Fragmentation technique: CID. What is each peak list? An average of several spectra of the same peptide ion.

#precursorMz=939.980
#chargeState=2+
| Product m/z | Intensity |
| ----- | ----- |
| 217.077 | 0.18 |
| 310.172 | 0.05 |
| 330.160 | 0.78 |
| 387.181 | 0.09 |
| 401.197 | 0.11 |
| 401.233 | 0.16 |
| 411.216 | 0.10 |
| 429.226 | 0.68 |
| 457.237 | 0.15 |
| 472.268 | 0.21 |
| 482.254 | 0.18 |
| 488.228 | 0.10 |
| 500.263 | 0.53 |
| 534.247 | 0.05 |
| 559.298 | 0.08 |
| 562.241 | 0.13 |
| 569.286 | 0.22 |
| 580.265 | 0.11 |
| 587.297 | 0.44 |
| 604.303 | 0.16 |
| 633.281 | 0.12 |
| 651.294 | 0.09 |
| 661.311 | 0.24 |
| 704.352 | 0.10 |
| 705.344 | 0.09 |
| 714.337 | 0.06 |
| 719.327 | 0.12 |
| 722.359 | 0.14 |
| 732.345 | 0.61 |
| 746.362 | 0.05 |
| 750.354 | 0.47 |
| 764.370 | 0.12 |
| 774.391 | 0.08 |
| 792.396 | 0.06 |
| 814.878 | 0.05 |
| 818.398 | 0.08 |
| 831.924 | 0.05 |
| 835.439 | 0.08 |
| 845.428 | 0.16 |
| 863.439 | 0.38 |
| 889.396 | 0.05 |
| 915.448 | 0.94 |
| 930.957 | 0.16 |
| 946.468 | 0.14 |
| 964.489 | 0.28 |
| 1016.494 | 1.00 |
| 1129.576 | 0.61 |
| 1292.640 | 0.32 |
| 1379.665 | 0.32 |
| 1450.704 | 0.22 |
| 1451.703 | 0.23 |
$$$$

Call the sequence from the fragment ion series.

The precursor, m/z 939.980 with charge state 2+, has neutral mass 1877.945 Da.

y ladder (C-terminus first), start = water + proton (19.018):
y2 310.172: +291.154 = maybe K + Y; order not shown
y3 457.237: +147.065 = F
y4 604.303: +147.066 = F
y5 719.327: +115.024 = D
y6 818.398: +99.071 = V
y7 915.448: +97.050 = P
y8 1016.494: +101.046 = T
y9 1129.576: +113.082 = L/I
y10 1292.640: +163.064 = Y
y11 1379.665: +87.025 = S
y12 1450.704: +71.039 = A
Subtract the last y ion from the whole peptide (MH+): 428.25 = a gap, left open

b-ion series, N-terminus onward, starting at 1.007 (a proton):
b2 217.077: +216.070 = maybe D + T, or E + S; order not shown
b3 330.160: +113.083 = L/I
b4 429.226: +99.066 = V
b5 500.263: +71.037 = A
b6 587.297: +87.034 = S
b7 750.354: +163.057 = Y
b8 863.439: +113.085 = L/I
b9 964.489: +101.050 = T

Sequence with mass gaps: (216.070 Da)LVASYLTPVDFF(291.154 Da). Leu and Ile weigh the same, so both are written L.

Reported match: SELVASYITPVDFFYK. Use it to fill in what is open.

The gap of 216.070 is SE, calculated 216.075.
The gap of 291.154 is YK, calculated 291.158.
Whole peptide: calculated 1877.945 Da, measured 1877.945.

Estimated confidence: very high, 99%
Ions assigned: 1016.494 -> y8 | 915.448 -> y7 | 330.160 -> b3 | 429.226 -> b4 | 732.345 -> b7-H2O | 1129.576 -> y9 | 500.263 -> b5 | 750.354 -> b7 | 587.297 -> b6 | 863.439 -> b8 | 1292.640 -> y10 | 1379.665 -> y11 | 964.489 -> b9 | 1451.703 -> y12 M+1 | 569.286 -> b6-H2O | 1450.704 -> y12 | 472.268 -> a5 | 217.077 -> b2 | 482.254 -> b5-H2O | 845.428 -> b8-H2O | 401.233 -> a4 | 604.303 -> y4 | 930.957 -> precursor-H2O²⁺ | 457.237 -> y3 | 946.468 -> b9-H2O | 722.359 -> a7 | 719.327 -> y5 | 411.216 -> b4-H2O | 818.398 -> y6 | 559.298 -> a6 | 835.439 -> a8 | 310.172 -> y2 | 831.924 -> y14²⁺